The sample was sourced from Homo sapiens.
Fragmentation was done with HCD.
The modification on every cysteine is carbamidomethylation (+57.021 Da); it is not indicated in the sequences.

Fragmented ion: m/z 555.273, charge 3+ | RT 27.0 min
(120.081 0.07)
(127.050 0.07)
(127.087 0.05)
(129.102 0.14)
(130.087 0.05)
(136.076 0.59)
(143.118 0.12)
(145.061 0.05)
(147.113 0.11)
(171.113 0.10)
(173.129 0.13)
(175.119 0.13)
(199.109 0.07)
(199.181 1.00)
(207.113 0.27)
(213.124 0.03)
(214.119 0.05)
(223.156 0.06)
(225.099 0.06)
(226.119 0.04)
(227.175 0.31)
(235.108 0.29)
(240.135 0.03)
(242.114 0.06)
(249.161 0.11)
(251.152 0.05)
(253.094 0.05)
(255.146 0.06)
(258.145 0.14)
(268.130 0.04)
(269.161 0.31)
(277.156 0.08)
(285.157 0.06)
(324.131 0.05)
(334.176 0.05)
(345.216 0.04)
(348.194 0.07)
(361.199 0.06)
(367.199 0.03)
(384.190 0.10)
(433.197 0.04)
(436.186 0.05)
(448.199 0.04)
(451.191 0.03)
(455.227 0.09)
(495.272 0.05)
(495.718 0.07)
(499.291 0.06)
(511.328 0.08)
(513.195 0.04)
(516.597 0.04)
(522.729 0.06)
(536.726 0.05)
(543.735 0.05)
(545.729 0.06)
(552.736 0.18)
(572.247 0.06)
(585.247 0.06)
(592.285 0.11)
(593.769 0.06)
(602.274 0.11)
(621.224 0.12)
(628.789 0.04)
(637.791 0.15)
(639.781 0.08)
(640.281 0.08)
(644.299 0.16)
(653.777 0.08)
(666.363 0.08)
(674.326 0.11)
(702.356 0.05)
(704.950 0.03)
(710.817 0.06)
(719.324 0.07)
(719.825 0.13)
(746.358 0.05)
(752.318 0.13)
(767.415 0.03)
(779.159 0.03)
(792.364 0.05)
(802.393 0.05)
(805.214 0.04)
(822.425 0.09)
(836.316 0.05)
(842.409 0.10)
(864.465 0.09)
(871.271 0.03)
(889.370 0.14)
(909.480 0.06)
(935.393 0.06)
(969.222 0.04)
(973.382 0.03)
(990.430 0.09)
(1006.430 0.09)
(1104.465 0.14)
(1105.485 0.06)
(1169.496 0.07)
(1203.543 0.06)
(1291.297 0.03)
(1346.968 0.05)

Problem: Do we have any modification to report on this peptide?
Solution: No, none to report.

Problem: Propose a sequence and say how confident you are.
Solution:
- LLYAVNTHCHADHI, 99%

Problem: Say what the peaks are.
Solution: y(2) +HI 269.16 | y(3) +D 384.19 | y(4) +A 455.23 | y(5) +H 592.29 | y(6) +C 752.32 | y(7) +H 889.37 | y(8) +T 990.43 | y(8)(2+) 495.72 | y(9) +N 1104.47 | y(9)(2+) 552.74 | y(10) +V 1203.54 | y(10)(2+) 602.27 | y(11)(2+) +A 637.79 | y(12)(2+) +Y 719.32 | b(2) +LL 227.18 | y(2)-H2O 251.15 | y(7)-H2O(2+) 436.19 | y(9)-H2O(2+) 543.74 | y(11)-H2O(2+) 628.79 | y(12)-NH3(2+) 710.82 | a(2) 199.18 | AV-CO internal 143.12 | AV internal 171.11 | YA-CO internal 207.11 | VN internal 214.12 | DH-CO internal 225.10 | YA internal 235.11 | LY-CO internal 249.16 | DH internal 253.09 | LY internal 277.16 | AVN internal 285.16 | HAD internal 324.13 | YAV internal 334.18 | LYA internal 348.19 | imm. Y 136.08

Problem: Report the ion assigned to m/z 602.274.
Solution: m/z 602.274 = y(10)(2+); the last 10 residues (VNTHCHADHI), charge 2+.